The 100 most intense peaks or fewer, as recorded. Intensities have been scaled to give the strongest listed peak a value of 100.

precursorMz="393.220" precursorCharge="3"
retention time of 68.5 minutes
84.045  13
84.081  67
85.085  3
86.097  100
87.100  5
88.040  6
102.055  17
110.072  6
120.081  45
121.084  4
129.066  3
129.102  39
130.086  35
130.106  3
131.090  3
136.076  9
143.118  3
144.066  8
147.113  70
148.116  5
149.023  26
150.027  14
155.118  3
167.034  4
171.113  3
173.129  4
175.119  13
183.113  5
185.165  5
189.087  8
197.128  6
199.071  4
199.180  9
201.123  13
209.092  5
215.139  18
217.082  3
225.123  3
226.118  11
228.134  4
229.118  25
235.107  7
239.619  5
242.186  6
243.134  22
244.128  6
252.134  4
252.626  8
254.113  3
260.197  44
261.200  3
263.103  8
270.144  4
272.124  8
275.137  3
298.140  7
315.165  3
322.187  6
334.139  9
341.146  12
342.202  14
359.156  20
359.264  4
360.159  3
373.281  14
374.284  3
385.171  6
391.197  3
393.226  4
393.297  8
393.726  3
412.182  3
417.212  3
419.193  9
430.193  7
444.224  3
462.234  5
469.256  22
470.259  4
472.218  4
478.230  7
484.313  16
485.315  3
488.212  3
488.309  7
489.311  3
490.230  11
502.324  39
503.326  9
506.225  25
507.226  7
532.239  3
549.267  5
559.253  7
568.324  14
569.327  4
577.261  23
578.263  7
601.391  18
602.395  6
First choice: DKDFAVEIIK
Est. probability: 95%
Competing matches: none close
Modifications: none
Monoisotopic mass: 1176.6390 Da
Bond coverage: 8 of 9
Protein's organism: Dicentrarchus labrax
Measured neutral mass: 1176.638 Da
Residues the ladder does not order: D1-K2
Identified fragments:
147.113	y1
260.197	y2
373.281	y3
502.324	y4
601.391	y5
244.128	b2
359.156	b3
506.225	b4
577.261	b5
129.102	y1-H2O
130.086	y1-NH3
242.186	y2-H2O
484.313	y4-H2O
226.118	b2-H2O
341.146	b3-H2O
488.212	b4-H2O
559.253	b5-H2O
88.040	a1
478.230	a4
549.267	a5
143.118	AV-CO internal
171.113	AV internal
201.123	VE-CO internal
215.139	EI-CO internal
225.123	EI-H2O internal
229.118	VE internal
235.107	DF-CO internal
243.134	EI internal
263.103	DF internal
334.139	DFA internal
342.202	VEI internal
391.197	KDF internal
462.234	KDFA internal
84.045	E-H2O immonium
84.081	K-NH3 immonium
86.097	L/I immonium
102.055	E immonium
120.081	F immonium
85.085	K-NH3 immonium isotope
87.100	L/I immonium isotope
121.084	F immonium isotope
130.106	y1-H2O isotope
131.090	y1-NH3 isotope
148.116	y1 isotope
261.200	y2 isotope
360.159	b3 isotope
374.284	y3 isotope
485.315	y4-H2O isotope
503.326	y4 isotope
507.226	b4 isotope
578.263	b5 isotope
602.395	y5 isotope

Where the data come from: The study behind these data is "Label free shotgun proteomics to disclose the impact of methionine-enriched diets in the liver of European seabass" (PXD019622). The sample was obtained from Dicentrarchus labrax. Sample conditions: material: liver; time: 85 days of feeding. The protease here was trypsin. What were the spectra measured on? Q Exactive.